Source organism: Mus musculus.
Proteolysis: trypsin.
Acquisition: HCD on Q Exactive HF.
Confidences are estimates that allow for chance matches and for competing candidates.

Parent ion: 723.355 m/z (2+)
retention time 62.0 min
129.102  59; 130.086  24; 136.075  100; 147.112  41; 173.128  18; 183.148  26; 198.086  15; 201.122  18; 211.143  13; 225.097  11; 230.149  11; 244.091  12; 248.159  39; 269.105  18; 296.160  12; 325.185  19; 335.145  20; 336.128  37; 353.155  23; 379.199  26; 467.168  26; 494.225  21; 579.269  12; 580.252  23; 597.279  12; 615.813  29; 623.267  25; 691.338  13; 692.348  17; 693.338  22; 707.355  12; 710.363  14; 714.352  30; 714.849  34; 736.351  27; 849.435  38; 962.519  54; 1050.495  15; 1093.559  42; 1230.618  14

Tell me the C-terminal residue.
Lysine, i.e. K.

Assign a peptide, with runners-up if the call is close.
QSHMLLIEDMTK
Probability correct: 99%

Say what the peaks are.
y1 147.112, y2 248.159, y3 379.199, y4 494.225, y5 623.267, y6 736.351, y7 849.435, y8 962.519, y9 1093.559, y10 1230.618, y10++ 615.813, b3 353.155, b5 597.279, b6 710.363, y1-H2O 129.102, y1-NH3 130.086, y2-H2O 230.149, b2-H2O 198.086, b3-H2O 335.145, b3-NH3 336.128, b4-NH3 467.168, b5-H2O 579.269, b5-NH3 580.252, b6-H2O 692.348, b6-NH3 693.338, b9-NH3 1050.495, parent-H2O++ 714.352, parent-NH3++ 714.849, internal-SH 225.097, internal-HM 269.105

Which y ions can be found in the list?
y1, y2, y3, y4, y5, y6, y7, y8, y9 and y10.

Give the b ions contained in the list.
b3, b5 and b6.